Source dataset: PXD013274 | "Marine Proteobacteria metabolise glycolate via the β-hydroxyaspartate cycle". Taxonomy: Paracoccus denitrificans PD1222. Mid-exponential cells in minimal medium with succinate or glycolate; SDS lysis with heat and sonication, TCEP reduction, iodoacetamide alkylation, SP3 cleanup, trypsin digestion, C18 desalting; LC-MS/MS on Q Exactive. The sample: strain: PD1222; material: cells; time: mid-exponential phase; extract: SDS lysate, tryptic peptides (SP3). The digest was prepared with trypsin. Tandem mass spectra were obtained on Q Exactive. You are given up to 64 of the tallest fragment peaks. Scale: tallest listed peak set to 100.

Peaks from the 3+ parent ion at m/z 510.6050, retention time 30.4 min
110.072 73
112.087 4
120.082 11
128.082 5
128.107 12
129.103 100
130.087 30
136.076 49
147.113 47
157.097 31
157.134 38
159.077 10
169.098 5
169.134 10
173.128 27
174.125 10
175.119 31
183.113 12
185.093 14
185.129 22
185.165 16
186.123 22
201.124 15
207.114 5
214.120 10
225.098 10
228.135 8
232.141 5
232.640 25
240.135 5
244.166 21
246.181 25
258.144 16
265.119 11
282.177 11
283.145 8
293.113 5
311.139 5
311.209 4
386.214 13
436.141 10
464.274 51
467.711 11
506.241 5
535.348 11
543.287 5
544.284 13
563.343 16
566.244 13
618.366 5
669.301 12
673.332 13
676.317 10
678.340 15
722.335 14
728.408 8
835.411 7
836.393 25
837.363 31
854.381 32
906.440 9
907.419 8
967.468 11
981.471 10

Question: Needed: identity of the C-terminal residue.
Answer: Arginine, symbol R.

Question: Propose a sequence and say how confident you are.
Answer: RVAHVIGQYMAER
Conf.: 0.98

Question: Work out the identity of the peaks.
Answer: [(110.072, "imm. H"), (112.087, "imm. R-NH3"), (136.076, "imm. Y"), (175.119, "y1"), (232.640, "b4^2"), (282.177, "b5^2"), (464.274, "b4"), (506.241, "y4"), (535.348, "a5"), (563.343, "b5"), (669.301, "y5"), (837.363, "y7-NH3"), (854.381, "y7"), (967.468, "y8")]

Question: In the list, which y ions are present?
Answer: y1, y4, y5, y7 and y8.

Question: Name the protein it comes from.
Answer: Histidinol-phosphate aminotransferase (hisC, Q51687), residues 351 to 363.